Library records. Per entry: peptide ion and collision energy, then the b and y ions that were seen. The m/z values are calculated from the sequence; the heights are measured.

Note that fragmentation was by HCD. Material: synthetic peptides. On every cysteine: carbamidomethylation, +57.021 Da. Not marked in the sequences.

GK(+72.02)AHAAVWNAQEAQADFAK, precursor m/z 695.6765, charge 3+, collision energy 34
147.113 | 0.156 <y1>
183.113 | 0.009 <y3^2>
218.150 | 0.143 <y2>
258.145 | 0.082 <b2>
304.661 | 0.022 <b6^2>
329.182 | 0.046 <b3>
340.174 | 0.013 <y6^2>
354.195 | 0.023 <b7^2>
365.218 | 0.264 <y3>
375.693 | 0.020 <y7^2>
440.214 | 0.008 <y8^2>
447.235 | 0.060 <b8^2>
466.241 | 0.109 <b4>
480.245 | 0.172 <y4>
504.257 | 0.176 <b9^2>
537.278 | 0.175 <b5>
539.775 | 0.112 <b10^2>
551.282 | 0.315 <y5>
608.315 | 0.458 <b6>
668.326 | 0.012 <b12^2>
679.341 | 0.161 <y6>
707.383 | 1.000 <b7>
750.378 | 0.565 <y7>
879.421 | 0.534 <y8>
893.463 | 0.335 <b8>
1007.479 | 0.328 <y9>
1007.506 | 0.328 <b9>
1078.516 | 0.276 <y10>
1078.543 | 0.276 <b10>
1192.559 | 0.040 <y11>
1206.601 | 0.027 <b11>
1335.644 | 0.010 <b12>

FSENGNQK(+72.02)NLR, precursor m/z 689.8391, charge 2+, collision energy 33
175.119 | 1.000 <y1>
235.108 | 0.099 <b2>
288.203 | 0.540 <y2>
402.246 | 0.087 <y3>
602.362 | 0.104 <y4>
730.421 | 0.115 <y5>
844.464 | 0.118 <y6>
901.485 | 0.325 <y7>
1015.528 | 0.368 <y8>
1144.571 | 0.154 <y9>
1231.603 | 0.132 <y10>

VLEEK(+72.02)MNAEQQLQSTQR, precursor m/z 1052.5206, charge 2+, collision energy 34
175.119 | 0.454 <y1>
213.160 | 0.485 <b2>
303.178 | 0.168 <y2>
342.202 | 0.254 <b3>
404.225 | 0.225 <y3>
471.245 | 0.125 <b4>
491.257 | 0.702 <y4>
619.316 | 0.487 <y5>
671.361 | 0.159 <b5>
732.400 | 0.482 <y6>
860.458 | 0.514 <y7>
987.482 | 0.097 <b8>
988.517 | 0.587 <y8>
1117.560 | 0.656 <y9>
1188.597 | 0.520 <y10>
1302.640 | 1.000 <y11>
1433.680 | 0.869 <y12>
1633.796 | 0.212 <y13>
1762.839 | 0.083 <y14>
1891.881 | 0.086 <y15>

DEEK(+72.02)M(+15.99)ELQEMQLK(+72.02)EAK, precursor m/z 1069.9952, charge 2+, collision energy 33
147.113 | 0.209 <y1>
218.150 | 0.312 <y2>
245.077 | 0.423 <b2>
347.193 | 0.313 <y3>
374.119 | 0.236 <b3>
547.309 | 0.844 <y4>
574.235 | 0.374 <b4>
660.393 | 0.662 <y5>
721.271 | 0.283 <b5>
788.451 | 0.346 <y6>
919.492 | 0.286 <y7>
1048.534 | 0.616 <y8>
1176.593 | 1.000 <y9>
1289.677 | 0.414 <y10>
1418.720 | 0.254 <y11>

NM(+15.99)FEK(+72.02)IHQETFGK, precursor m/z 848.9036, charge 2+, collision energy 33
147.113 | 0.211 <y1>
204.134 | 0.487 <y2>
262.086 | 0.921 <b2>
351.203 | 0.322 <y3>
409.154 | 0.191 <b3>
452.250 | 0.236 <y4>
538.197 | 0.197 <b4>
580.309 | 0.054 <y9^2>
581.293 | 0.251 <y5>
644.830 | 0.062 <y10^2>
709.352 | 0.300 <y6>
718.364 | 0.094 <y11^2>
738.313 | 0.173 <b5>
791.882 | 0.043 <y12^2>
846.410 | 1.000 <y7>
851.397 | 0.181 <b6>
959.495 | 0.510 <y8>
988.456 | 0.113 <b7>
1116.514 | 0.066 <b8>
1159.611 | 0.500 <y9>
1245.557 | 0.091 <b9>
1288.653 | 0.293 <y10>
1435.722 | 0.438 <y11>

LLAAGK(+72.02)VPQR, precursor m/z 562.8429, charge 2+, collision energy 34
175.119 | 0.087 <y1>
227.175 | 0.397 <b2>
298.213 | 0.142 <b3>
303.178 | 0.010 <y2>
350.211 | 0.009 <y5^2>
369.250 | 0.014 <b4>
378.722 | 0.023 <y6^2>
400.230 | 0.345 <y3>
414.240 | 0.017 <y7^2>
426.271 | 0.005 <b5>
449.759 | 0.012 <y8^2>
499.299 | 0.160 <y4>
506.301 | 0.007 <y9^2>
626.387 | 0.013 <b6>
699.415 | 0.083 <y5>
725.456 | 0.005 <b7>
756.436 | 0.491 <y6>
827.473 | 0.444 <y7>
898.510 | 1.000 <y8>
1011.595 | 0.072 <y9>